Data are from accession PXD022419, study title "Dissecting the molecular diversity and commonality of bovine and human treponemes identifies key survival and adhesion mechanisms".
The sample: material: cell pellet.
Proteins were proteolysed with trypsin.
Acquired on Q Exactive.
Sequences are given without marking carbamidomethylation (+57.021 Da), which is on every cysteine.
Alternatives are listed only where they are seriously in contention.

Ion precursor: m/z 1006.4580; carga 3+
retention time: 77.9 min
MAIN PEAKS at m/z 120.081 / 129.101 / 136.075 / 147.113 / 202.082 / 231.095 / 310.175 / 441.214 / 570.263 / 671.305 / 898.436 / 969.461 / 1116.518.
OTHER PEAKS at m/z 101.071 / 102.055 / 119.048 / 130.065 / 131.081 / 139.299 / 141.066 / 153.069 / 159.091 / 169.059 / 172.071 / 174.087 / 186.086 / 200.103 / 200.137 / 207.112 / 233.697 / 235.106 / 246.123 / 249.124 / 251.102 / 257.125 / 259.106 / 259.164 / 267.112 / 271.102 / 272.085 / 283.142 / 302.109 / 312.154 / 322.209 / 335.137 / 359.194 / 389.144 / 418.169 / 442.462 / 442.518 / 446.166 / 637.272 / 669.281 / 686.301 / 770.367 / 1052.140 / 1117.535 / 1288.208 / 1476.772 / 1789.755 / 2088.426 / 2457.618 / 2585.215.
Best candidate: NSSTGTGVLSWDYAQGNYFAGAVTEMYK
Confidence: good
Elemental formula: C134H193N33O45S | Theoretical neutral mass: 3016.3549 Da | Matched intensity: 70% | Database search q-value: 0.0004 | Order taken from the database: N1-S2, S3-Y18, G21-A22
Marked peaks: {"101.071": "immonium Q", "102.055": "immonium E", "120.081": "immonium F", "129.101": "y1-H2O", "136.075": "immonium Y", "147.113": "y1", "159.091": "immonium W", "172.071": "GN internal", "174.087": "a2", "186.086": "QG internal", "200.103": "AQ internal", "202.082": "b2", "207.112": "YA-CO internal", "231.095": "TE internal", "235.106": "YA internal", "257.125": "AQG internal", "271.102": "b3-H2O", "272.085": "b3-NH3", "310.175": "y2", "389.144": "SWD internal", "441.214": "y3", "570.263": "y4", "671.305": "y5", "686.301": "b8-H2O", "770.367": "y6", "898.436": "y8", "969.461": "y9", "1116.518": "y10"}